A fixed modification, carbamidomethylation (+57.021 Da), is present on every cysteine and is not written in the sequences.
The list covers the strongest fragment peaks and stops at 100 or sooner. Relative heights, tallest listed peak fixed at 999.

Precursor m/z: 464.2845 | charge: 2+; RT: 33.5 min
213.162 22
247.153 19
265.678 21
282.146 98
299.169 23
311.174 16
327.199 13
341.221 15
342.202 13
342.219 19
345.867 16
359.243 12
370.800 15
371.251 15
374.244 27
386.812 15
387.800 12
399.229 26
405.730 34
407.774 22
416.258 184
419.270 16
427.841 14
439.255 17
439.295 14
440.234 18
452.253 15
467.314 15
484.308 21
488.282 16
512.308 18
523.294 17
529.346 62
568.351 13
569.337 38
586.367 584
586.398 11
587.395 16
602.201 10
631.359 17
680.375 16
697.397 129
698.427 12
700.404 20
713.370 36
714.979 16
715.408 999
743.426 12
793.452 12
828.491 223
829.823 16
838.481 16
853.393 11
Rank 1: VLEGLGLAR
ID confidence: 99%
Close rivals: none close
Modified residues: none; Molecular formula: C41H74N12O12; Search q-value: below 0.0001; Protein match: RNA-binding protein, YlxR family (CCNA_00042, A0A0H3C2L2); Position in protein: 99-107; Organism: Caulobacter vibrioides; Order not fixed by the main ion series: L7-R9
Ions assigned: 213.162 b2, 341.221 int. GLGL, 342.202 b3, 342.219 y3-NH3, 359.243 y3, 399.229 b4, 416.258 y4, 512.308 b5, 529.346 y5, 569.337 b6, 586.367 y6, 697.397 y7-H2O, 715.408 y7, 828.491 y8

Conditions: The sample comes from Caulobacter vibrioides NA1000. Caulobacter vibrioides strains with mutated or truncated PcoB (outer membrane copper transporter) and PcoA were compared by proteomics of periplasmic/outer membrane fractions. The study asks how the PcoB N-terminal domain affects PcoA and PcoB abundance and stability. Sample conditions: strain: NA1000; medium: PYE. Enzyme: trypsin. Run on timsTOF Pro.